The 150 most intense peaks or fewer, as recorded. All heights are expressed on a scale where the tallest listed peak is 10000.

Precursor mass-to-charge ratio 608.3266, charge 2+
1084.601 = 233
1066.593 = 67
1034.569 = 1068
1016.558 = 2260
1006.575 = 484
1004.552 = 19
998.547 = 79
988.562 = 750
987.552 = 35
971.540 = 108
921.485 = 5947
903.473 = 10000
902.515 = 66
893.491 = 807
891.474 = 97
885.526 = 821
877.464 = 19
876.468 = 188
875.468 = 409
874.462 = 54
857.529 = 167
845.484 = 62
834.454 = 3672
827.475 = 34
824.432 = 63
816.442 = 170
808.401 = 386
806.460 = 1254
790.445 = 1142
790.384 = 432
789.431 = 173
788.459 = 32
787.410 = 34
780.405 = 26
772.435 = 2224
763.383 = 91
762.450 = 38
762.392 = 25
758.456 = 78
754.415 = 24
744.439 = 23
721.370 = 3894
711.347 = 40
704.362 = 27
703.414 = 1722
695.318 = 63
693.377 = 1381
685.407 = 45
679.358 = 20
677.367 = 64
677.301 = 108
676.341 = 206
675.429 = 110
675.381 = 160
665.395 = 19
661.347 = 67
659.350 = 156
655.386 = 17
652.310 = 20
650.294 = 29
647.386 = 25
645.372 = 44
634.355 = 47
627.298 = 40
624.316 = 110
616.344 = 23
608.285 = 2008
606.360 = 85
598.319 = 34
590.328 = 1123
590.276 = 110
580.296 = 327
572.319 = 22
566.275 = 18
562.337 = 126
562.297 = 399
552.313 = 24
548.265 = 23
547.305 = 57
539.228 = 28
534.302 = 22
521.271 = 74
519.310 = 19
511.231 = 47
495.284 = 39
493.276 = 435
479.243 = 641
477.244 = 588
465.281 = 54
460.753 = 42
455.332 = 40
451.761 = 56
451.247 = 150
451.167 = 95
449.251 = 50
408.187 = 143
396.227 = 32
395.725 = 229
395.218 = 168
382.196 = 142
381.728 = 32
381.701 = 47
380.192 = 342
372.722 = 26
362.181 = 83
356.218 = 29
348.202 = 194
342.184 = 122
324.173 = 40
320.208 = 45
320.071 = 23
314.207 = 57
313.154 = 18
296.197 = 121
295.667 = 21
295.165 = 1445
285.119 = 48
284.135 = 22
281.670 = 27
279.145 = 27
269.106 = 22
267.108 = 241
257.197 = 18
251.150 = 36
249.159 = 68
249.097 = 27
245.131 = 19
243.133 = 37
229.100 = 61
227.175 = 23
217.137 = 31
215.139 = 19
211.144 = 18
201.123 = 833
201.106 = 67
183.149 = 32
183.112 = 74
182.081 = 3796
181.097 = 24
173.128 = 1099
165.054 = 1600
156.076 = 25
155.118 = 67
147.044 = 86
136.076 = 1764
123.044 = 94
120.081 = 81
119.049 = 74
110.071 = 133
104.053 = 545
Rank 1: MPIHELLSLY
How sure: 99%
Modifications: none | Calculated monoisotopic mass: 1214.6369 Da | Precursor mass error: +1.4 ppm | Share of listed intensity explained: 75% | Neutral mass: 1214.639 Da
Fragment matches:
y1: 182.081
y2: 295.165
y3: 382.196
y4: 495.284
y7: 874.462
y8: 987.552
y9: 1084.601
b2: 229.100
b3: 342.184
b4: 479.243
b6: 721.370
b7: 834.454
b8: 921.485
b9: 1034.569
y9-H2O: 1066.593
b3-H2O: 324.173
b5-H2O: 590.276
b7-H2O: 816.442
b8-H2O: 903.473
b9-H2O: 1016.558
a2: 201.106
a4: 451.247
a6: 693.377
a7: 806.460
a8: 893.491
a9: 1006.575
int. LS-CO: 173.128
int. LS-H2O: 183.112
int. PI-CO: 183.149
int. LS: 201.123
int. PI: 211.144
int. EL-CO: 215.139
int. LL: 227.175
int. EL: 243.133
int. HE-H2O: 249.097
int. IH: 251.150
int. HE: 267.108
int. LLS-H2O: 296.197
int. LLS: 314.207
int. PIH: 348.202
int. ELL: 356.218
int. IHE-H2O: 362.181
int. IHE: 380.192
int. PIHE: 477.244
int. IHEL: 493.276
int. PIHEL: 590.328
int. PIHELL: 703.414
immonium M: 104.053
immonium H: 110.071
immonium Y: 136.076

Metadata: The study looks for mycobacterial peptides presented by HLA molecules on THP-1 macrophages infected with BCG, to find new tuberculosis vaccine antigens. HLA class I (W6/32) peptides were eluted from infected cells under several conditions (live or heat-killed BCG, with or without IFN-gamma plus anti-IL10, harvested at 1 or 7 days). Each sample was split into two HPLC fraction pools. Sample details: organism: Homo sapiens infected with Mycobacterium bovis BCG; strain: THP-1; material: macrophage-like cells (PMA-differentiated); treatment: infection with BCG-GFP; extract: HLA class I-bound peptides (W6/32 immunoprecipitation); fraction: pooled even HPLC fractions. Which protease was used? None; the peptides were measured undigested. The experiment used Orbitrap Fusion Lumos as its mass spectrometer.